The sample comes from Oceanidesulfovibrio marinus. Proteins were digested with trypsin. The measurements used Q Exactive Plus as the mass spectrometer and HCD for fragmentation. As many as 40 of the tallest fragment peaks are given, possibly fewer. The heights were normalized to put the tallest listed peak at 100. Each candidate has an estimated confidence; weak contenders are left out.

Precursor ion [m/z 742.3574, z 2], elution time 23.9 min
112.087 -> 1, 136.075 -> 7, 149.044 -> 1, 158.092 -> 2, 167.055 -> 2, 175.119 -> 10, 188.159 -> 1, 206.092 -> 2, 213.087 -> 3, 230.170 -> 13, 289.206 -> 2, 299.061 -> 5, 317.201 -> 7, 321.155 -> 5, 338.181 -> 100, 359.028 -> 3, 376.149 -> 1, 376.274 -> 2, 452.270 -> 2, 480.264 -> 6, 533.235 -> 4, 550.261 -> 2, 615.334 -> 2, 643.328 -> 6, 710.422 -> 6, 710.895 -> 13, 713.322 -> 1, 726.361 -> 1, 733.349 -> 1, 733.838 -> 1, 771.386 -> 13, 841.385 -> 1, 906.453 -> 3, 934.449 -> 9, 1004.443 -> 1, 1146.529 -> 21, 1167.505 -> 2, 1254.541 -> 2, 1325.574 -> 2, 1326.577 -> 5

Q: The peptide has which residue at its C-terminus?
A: R (arginine).

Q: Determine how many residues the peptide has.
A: Residues: 9.

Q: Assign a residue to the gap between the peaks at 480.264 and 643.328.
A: For a gap of 163.064, the match is tyrosine (Y), with residue mass 163.063.

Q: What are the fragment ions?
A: y1 +R 175.119; y2 +Y 338.181; y4 +PD 550.261; y5 +Y 713.322; y6 +Q 841.385; y7 +Y 1004.443; y8 +Y 1167.505; b1 +[TMT6plex]-S 317.201; b2 +Y 480.264; b3 +Y 643.328; b4 +Q 771.386; b5 +Y 934.449; b7 +PD 1146.529; y1-NH3 158.092; y2-NH3 321.155; y4-NH3 533.235; a1 289.206; a2 452.270; a3 615.334; a5 906.453; precursor-H2O++ 733.349; precursor-NH3++ 733.838; internal PD 213.087; internal YPD 376.149; immonium R-NH3 112.087; immonium Y 136.075; whole tag 230.170

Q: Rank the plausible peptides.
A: [TMT6plex]-SYYQYPDYR (firm)

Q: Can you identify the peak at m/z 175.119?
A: The ion y1 gives the peak at m/z 175.119; it corresponds to the last residue (R), charge 1+.

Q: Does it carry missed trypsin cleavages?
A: It has none.

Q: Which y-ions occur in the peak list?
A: y1, y2, y4, y5, y6, y7 and y8.

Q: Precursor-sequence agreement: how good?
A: The deviation from the calculated m/z of 742.3564 is +1.4 ppm.